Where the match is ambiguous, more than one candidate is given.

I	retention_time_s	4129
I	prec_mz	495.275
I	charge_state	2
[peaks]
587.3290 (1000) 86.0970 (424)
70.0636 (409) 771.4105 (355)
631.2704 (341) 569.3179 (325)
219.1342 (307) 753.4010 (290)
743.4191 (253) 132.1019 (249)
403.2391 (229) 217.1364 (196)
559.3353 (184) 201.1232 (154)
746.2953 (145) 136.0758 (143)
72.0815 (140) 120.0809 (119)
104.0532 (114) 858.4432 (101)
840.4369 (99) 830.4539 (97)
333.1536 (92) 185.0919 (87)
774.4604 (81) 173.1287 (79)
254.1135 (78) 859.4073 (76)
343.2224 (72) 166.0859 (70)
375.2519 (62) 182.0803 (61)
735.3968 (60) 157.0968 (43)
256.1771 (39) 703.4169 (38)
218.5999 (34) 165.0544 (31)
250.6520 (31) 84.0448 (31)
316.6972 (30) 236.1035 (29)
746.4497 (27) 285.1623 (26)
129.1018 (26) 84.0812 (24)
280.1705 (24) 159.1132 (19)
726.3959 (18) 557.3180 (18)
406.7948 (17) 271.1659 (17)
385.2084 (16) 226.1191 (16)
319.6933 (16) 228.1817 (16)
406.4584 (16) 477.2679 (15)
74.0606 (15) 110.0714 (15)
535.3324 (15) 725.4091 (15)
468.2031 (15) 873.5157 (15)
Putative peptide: RVFPSPSSL
Certainty: 0.99
Not ruled out: none found
Formula: C45H72N12O13; Theoretical neutral mass: 988.5342 Da; Intensity explained: 70%; Backbone bonds with an ion: 6 of 8; Protein: Zinc finger protein 574 (ZNF574, Q6ZN55); Residues: 343-351; Taxon: Homo sapiens; Measured neutral mass: 988.535 Da; Stretches of unproven order: R1-V2, P6-S7
Peak labels: 132.1019 (y1+), 219.1342 (y2+), 256.1771 (b2+), 403.2391 (b3+), 250.6520 (b4++), 587.3290 (b5+), 771.4105 (b7+), 858.4432 (b8+), 201.1232 (y2-H2O+), 385.2084 (y4-H2O+), 569.3179 (b5-H2O+), 285.1623 (b5-H2O++), 753.4010 (b7-H2O+), 840.4369 (b8-H2O+), 228.1817 (a2+), 375.2519 (a3+), 559.3353 (a5+), 743.4191 (a7+), 830.4539 (a8+), 157.0968 (int. PS-CO), 185.0919 (int. PS), 70.0636 (imm P), 72.0815 (imm V), 86.0970 (imm L/I), 120.0809 (imm F)

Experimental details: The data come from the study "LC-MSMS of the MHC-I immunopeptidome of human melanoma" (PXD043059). Sample species: Homo sapiens. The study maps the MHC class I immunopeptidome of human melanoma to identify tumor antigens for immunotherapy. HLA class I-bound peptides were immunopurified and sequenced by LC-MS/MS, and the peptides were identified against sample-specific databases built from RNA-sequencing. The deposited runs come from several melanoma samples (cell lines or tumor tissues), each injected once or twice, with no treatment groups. The sample: extract: MHC class I immunoprecipitated peptides. Protease digestion: not performed. The instrument used was orbitrap.